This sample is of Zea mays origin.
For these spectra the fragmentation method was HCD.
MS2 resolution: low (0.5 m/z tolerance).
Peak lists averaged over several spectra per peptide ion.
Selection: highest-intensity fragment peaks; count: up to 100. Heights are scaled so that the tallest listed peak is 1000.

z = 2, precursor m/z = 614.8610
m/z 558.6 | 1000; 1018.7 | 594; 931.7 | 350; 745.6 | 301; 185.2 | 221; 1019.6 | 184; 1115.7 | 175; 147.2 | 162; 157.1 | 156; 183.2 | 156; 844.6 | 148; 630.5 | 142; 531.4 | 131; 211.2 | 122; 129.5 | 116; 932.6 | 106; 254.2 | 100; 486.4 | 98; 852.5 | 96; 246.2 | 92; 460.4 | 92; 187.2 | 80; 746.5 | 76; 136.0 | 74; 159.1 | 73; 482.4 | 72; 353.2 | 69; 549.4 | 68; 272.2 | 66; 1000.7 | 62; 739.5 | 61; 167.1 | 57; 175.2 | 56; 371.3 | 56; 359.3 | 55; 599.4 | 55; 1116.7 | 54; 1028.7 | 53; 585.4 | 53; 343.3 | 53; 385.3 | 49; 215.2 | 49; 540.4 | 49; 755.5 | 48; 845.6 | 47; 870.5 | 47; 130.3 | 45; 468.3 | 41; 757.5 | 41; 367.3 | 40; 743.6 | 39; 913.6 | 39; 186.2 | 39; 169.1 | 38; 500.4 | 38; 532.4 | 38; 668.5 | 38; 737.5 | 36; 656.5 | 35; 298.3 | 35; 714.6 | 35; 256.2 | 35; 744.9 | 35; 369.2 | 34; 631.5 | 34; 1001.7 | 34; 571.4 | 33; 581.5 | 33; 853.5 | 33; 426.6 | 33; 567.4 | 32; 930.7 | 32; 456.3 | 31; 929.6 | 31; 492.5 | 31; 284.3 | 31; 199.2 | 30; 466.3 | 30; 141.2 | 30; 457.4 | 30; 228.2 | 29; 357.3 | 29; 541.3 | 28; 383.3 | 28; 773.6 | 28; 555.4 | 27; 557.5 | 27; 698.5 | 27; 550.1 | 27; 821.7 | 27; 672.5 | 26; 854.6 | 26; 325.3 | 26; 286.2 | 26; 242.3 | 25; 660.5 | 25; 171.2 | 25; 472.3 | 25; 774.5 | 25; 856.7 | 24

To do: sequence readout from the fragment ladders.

Since the precursor at m/z 614.8610 has charge 2+, its neutral mass is 1227.707 Da.

y ions read from the C-terminal end; the starting point is water plus a proton (19.018):
y1 147.2: +128.2 = K/Q
y2 246.2: +99.0 = V
y3 359.3: +113.1 = L/I
y4 460.4: +101.1 = T
y5 531.4: +71.0 = A
y6 630.5: +99.1 = V
y7 745.6: +115.1 = D
y8 844.6: +99.0 = V
y9 931.7: +87.1 = S
y10 1018.7: +87.0 = S
y11 1115.7: +97.0 = P
From the last y ion to the intact peptide (MH+): 113.0 = L/I

From the N-terminus, the b series, with one proton (1.007) as its origin:
b2 211.2: +210.2 = perhaps L/I + P (order unknown)
b3 298.3: +87.1 = S
b4 385.3: +87.0 = S
b6 599.4: +214.1 = perhaps D + V, or L/I + T (order unknown)
b7 698.5: +99.1 = V
b9 870.5: +172.0 = perhaps A + T, or D + G (order unknown)
Step from the final b ion to the whole peptide (MH+ - H2O): 340.2 = a stretch that the mass alone does not identify

The peptide IPSSVDVATLVK is the match, with a theoretical mass of 1227.707 Da. Telling L from I or K from Q takes more than these masses.

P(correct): 99%
Assignments:
147.2: y1
183.2: a2
211.2: b2
228.2: y2-H2O
246.2: y2
298.3: b3
357.3: a4
359.3: y3
367.3: b4-H2O
385.3: b4
456.3: a5
460.4: y4
531.4: y5
532.4: y5 isotope
558.6: y11²⁺
571.4: a6
599.4: b6
630.5: y6
631.5: y6 isotope
698.5: b7
745.6: y7
746.5: y7 isotope
844.6: y8
845.6: y8 isotope
852.5: b9-H2O
853.5: b9-H2O isotope
870.5: b9
913.6: y9-H2O
931.7: y9
932.6: y9 isotope
1000.7: y10-H2O
1018.7: y10
1019.6: y10 isotope
1115.7: y11
1116.7: y11 isotope